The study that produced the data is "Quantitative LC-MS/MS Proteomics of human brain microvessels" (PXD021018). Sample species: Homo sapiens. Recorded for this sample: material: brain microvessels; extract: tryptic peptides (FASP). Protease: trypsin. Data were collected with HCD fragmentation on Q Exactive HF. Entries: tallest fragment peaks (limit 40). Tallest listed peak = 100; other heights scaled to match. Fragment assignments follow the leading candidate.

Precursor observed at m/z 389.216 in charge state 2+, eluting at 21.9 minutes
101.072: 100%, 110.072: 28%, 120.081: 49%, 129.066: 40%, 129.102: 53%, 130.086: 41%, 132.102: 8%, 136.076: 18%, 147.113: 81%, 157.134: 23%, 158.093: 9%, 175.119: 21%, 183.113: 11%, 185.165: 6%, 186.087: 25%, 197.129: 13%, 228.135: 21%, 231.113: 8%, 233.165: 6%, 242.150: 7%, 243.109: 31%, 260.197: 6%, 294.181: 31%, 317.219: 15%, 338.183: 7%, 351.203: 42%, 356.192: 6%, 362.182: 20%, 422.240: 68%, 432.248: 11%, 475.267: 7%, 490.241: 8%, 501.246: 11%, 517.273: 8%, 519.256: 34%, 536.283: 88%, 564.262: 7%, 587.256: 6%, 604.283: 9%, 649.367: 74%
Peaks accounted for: 147.113 -> y1, 294.181 -> y2, 351.203 -> y3, 422.240 -> y4, 536.283 -> y5, 649.367 -> y6, 129.066 -> b2, 242.150 -> b3, 356.192 -> b4, 129.102 -> y1-H2O, 130.086 -> y1-NH3, 519.256 -> y5-NH3, 338.183 -> b4-H2O, 101.072 -> a2, 158.093 -> NA-CO internal, 186.087 -> NA internal, 228.135 -> LN internal, 243.109 -> NAG internal, 120.081 -> imm F
Sequence: GALNAGFK [confident, 99%]
PTMs: none; Formula: C35H56N10O10; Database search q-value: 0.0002; Protein's organism: Homo sapiens; Neutral mass: 776.417 Da; Termini: one end was not made by the enzyme